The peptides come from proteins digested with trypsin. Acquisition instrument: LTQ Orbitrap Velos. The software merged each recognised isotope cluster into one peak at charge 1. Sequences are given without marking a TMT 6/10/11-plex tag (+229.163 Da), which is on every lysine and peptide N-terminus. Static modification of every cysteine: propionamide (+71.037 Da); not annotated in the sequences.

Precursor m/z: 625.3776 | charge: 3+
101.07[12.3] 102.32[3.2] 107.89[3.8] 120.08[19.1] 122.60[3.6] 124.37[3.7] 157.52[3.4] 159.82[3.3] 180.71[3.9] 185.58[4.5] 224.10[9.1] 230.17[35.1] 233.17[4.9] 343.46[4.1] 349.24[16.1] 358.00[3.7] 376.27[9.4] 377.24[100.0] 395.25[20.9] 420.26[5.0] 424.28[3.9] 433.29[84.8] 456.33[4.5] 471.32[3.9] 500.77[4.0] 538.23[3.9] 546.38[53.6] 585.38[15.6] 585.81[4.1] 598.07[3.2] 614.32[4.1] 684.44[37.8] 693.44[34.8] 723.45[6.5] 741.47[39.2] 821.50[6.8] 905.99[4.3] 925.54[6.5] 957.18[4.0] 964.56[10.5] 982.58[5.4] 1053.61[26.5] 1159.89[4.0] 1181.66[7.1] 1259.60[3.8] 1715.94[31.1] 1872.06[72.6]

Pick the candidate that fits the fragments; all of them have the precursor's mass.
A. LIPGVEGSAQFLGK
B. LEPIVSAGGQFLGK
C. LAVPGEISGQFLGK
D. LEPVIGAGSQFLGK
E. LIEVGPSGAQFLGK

Result: E, LIEVGPSGAQFLGK.

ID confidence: 0.99
Matched peaks: y2 433.29; y3 546.38; b5 741.47; b4 684.44; tag ion 230.17; y4 693.44; b9 1053.61; F immonium 120.08; b3 585.38; Q immonium 101.07; b8-H2O 964.56; y1 376.27; b10 1181.66; y5 821.50; b5-H2O 723.45; b8 982.58; b2 456.33